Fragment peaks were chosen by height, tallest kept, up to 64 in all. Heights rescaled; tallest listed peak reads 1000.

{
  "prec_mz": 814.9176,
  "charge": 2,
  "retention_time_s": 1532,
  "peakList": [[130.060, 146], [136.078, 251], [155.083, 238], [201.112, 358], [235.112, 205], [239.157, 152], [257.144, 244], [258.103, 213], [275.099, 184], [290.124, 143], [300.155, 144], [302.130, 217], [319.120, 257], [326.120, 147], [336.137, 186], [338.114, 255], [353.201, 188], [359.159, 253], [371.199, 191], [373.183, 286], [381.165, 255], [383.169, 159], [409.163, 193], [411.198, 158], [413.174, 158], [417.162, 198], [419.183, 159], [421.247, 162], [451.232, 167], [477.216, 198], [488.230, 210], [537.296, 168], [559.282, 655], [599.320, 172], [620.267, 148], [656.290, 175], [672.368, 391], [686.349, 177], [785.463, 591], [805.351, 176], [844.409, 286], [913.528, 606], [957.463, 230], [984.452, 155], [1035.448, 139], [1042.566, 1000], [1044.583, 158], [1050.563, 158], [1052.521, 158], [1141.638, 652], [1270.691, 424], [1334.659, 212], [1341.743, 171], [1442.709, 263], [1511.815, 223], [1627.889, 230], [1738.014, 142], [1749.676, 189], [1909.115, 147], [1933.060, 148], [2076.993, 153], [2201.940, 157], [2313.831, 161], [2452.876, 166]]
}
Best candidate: ASEAEVEQLLSERAP
Est. probability: 0.99
Close rivals: none found
Modified residues: none
Chemical formula: C68H113N19O27
Calculated monoisotopic mass: 1627.8053 Da
Explained intensity: 43%
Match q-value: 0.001
Source protein: Legumain (LGMN, Q99538)
Location: 358-372
Taxon: Homo sapiens
Observed mass: 1627.821 Da
Residues whose order the peaks leave open: A1-E3, S11-R13, A14-P15
Identified fragments: 300.16 int(AEV), 359.16 b4, 371.20 int(EQL), 373.18 int(SER), 417.16 int(SEAE), 559.28 y5, 672.37 y6, 785.46 y7, 844.41 b8, 913.53 y8, 957.46 b9, 1042.57 y9, 1052.52 b10-18, 1141.64 y10, 1270.69 y11, 1341.74 y12, 1442.71 b13

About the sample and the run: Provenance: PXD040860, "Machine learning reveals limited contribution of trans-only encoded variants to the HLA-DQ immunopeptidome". The sample comes from Homo sapiens. Sample details: run type: fraction series; strain: IHW09023; material: HLA-homozygous B lymphoblastoid cells; medium: RPMI with 15% fetal bovine serum and sodium pyruvate; extract: HLA-DQ-bound peptides (SPVL3 antibody affinity eluate); fraction: RP-HPLC fraction 23. Keep in mind that nobody digested this sample with a protease before measuring it. Acquired on TripleTOF 5600.